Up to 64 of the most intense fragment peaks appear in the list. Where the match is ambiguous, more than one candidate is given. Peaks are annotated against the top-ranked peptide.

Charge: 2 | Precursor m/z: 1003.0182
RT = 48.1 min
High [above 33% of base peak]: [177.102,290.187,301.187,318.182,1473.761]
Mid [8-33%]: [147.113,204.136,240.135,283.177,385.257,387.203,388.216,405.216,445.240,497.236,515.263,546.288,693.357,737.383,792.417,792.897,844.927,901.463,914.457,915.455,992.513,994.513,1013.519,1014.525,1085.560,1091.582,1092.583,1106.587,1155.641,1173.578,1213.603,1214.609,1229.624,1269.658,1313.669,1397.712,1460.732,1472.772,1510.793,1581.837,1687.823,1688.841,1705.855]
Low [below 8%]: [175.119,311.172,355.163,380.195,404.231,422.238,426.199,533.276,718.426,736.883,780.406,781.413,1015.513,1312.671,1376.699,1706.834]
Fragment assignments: 147.113 (y1 +K), 204.136 (y2 +G), 301.187 (y3 +P), 388.216 (y4 +S), 445.240 (y5 +G), 546.288 (y6 +T), 693.357 (y7 +F), 792.417 (y8 +V), 992.513 (y10 +AE), 1091.582 (y11 +V), 1472.772 (y14 +PFH), 736.883 (y14++), 1687.823 (y16 +SQ), 318.182 (b2 +[+57.0215]-FL), 405.216 (b3 +S), 533.276 (b4 +Q), 914.457 (b7 +PFH), 1013.519 (b8 +V), 1213.603 (b10 +AE), 1312.671 (b11 +V), 901.463 (b16++), 283.177 (y3-H2O), 387.203 (b3-H2O), 515.263 (b4-H2O), 177.102 (a1), 290.187 (a2), 994.513 (prec-NH3++), 1092.583 (y11 iso1), 1214.609 (b10 iso1)
ID: [+57.0215]-FLSQPFHVAEVFTGSPGK 70%
Observed mass: 2004.022 Da

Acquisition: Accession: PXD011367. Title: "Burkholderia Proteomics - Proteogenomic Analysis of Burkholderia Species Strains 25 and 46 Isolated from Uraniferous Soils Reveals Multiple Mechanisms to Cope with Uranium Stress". The sample comes from Burkholderia sp. H5.7(2011). Conditions of this sample: strain: SRS-46; genome: SAMN08567954; material: cells; treatment: untreated (no uranium); dose: 0 µM uranium; time: 1 day; medium: 4 M medium with 0.04% yeast extract. Proteins were cut into peptides with trypsin. The instrument was Q Exactive.